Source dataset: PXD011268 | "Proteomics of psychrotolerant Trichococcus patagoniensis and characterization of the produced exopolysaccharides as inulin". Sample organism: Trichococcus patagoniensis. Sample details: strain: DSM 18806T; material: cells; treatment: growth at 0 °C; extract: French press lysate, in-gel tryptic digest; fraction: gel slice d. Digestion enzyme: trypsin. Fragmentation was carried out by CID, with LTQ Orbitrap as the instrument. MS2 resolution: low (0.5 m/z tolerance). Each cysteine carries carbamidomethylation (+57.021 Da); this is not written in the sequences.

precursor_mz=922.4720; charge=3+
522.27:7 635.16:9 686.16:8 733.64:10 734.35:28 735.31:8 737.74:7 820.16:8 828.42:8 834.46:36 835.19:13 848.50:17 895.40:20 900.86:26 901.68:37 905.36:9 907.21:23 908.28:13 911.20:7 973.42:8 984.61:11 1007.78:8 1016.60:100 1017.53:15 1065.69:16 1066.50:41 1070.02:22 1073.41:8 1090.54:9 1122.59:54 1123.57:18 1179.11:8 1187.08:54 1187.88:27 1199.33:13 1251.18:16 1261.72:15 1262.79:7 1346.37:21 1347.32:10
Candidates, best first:
  YTKEIVPSLMEKFEYSSIM[Oxidation]QTPK (confidence 0.99)
Formula: C125H197N27O39S2
Monoisotopic mass: 2764.3703 Da
Precursor error: +8.6 ppm
Matched intensity: 64%
Cleavages seen: 13 of 22
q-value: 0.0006
Protein match: Large ribosomal subunit protein uL5 (rplE, A0A2T5IP92)
Residues: 8-30
Organism: Trichococcus patagoniensis
Neutral mass: 2764.394 Da
Fragment ions: y17++ (1016.60), y20++ (1187.08), y19++ (1122.59), y18++ (1066.50), y21+++ (834.46), b6+ (734.35), y8+ (907.21), y11+ (1346.37), b14++ (848.50), y21++ (1251.18), b21++ (1261.72), y8+ iso1 (908.28), y10+ (1199.33), y11+ iso1 (1347.32), b5+ (635.16), b18++ (1073.41), y7+ (820.16), b16++ (973.42), b6+ iso1 (735.31), b4+ (522.27), y12++ (737.74)